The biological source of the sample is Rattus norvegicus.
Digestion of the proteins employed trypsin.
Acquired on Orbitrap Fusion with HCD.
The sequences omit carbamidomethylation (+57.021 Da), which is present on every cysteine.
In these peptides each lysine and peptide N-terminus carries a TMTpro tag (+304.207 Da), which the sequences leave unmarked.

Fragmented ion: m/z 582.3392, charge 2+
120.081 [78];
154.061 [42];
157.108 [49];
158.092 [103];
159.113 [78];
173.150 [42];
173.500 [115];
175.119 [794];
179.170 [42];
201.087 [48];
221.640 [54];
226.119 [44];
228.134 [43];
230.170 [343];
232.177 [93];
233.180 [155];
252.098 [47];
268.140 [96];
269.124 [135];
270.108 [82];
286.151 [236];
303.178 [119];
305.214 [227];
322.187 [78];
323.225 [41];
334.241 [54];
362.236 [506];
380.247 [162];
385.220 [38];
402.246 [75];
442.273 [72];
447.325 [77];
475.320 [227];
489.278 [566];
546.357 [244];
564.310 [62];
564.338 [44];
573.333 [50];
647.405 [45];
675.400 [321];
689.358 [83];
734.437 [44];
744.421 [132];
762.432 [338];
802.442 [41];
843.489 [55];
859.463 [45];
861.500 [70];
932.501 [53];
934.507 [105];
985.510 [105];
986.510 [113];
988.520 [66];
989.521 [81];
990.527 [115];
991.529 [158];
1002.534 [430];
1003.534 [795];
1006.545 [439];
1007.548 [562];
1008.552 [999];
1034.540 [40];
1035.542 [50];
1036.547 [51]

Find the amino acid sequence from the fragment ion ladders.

The precursor at m/z 582.3392 with charge 2+ has a neutral mass of 1162.664 Da.

y series, C-terminal end first, starting from the mass of water plus a proton (19.018):
y1 175.119: +156.101 = R
y2 303.178: +128.059 = Q
y3 402.246: +99.068 = V
y4 489.278: +87.032 = S
y6 689.358: +200.080 = a gap that may be A + E (this step gives no order)
y7 802.442: +113.084 = L/I
Last y -> MH+ (whole peptide): 361.23 = G with the terminal +304.21

b fragments, read from the N-terminus, starting with one proton (1.007):
b1 362.236: +361.229 = G with the terminal +304.21
b2 475.320: +113.084 = L/I
b3 546.357: +71.037 = A
b4 675.400: +129.043 = E
b5 762.432: +87.032 = S
b6 861.500: +99.068 = V
Step from the final b ion to the whole peptide (MH+ - H2O): 284.16 = a gap that may be Q + R (this step gives no order)

The sequence assigned to this spectrum is GLAESVQR, and its computed mass is 1162.663 Da. The mass differences alone cannot distinguish L from I.

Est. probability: 99%
Fragment ions:
| m/z | ion |
|---|---|
| 157.108 | y1-H2O+ |
| 158.092 | y1-NH3+ |
| 175.119 | y1+ |
| 286.151 | y2-NH3+ |
| 303.178 | y2+ |
| 305.214 | intact tag |
| 334.241 | a1+ |
| 362.236 | b1+ |
| 385.220 | y3-NH3+ |
| 402.246 | y3+ |
| 447.325 | a2+ |
| 475.320 | b2+ |
| 489.278 | y4+ |
| 546.357 | b3+ |
| 573.333 | p-H2O++ |
| 647.405 | a4+ |
| 675.400 | b4+ |
| 689.358 | y6+ |
| 734.437 | a5+ |
| 744.421 | b5-H2O+ |
| 762.432 | b5+ |
| 802.442 | y7+ |
| 843.489 | b6-H2O+ |
| 861.500 | b6+ |